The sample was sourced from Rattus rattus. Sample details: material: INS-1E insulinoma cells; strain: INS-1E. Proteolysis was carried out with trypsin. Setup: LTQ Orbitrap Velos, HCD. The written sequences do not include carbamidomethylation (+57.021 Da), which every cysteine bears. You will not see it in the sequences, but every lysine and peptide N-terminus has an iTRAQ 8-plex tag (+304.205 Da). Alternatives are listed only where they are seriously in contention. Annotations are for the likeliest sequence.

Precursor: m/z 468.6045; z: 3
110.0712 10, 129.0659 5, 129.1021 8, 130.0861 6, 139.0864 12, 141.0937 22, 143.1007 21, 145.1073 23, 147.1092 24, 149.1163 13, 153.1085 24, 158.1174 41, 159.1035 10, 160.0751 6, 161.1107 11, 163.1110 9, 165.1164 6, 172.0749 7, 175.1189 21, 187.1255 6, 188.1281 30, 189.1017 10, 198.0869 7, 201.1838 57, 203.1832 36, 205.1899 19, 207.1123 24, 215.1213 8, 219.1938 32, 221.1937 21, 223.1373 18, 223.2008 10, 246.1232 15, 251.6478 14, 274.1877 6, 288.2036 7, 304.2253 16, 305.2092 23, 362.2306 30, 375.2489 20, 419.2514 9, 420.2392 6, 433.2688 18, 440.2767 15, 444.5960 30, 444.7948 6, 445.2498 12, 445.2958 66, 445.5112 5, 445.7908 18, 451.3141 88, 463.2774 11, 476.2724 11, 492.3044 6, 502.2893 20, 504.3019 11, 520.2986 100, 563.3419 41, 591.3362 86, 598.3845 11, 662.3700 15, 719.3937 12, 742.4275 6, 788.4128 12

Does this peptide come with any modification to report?
The answer is no.

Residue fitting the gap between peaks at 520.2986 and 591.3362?
Taking the difference yields 71.0376, in agreement with alanine (A), residue mass 71.0371.

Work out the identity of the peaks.
y1 (451.31) | y2 (598.38) | y4 (742.43) | b1 (362.23) | b2 (463.28) | b3 (520.30) | b4 (591.34) | b5 (662.37) | b6 (719.39) | b3-H2O (502.29) | b7-H2O (788.41) | a3 (492.30) | a4 (563.34) | tag ion (305.21)

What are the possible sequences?
GTGAAGSFK
Estimated confidence: 0.99

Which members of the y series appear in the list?
y1, y2 and y4.

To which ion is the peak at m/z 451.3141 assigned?
At m/z 451.3141: y1, corresponding to the last residue (K), charge 1+.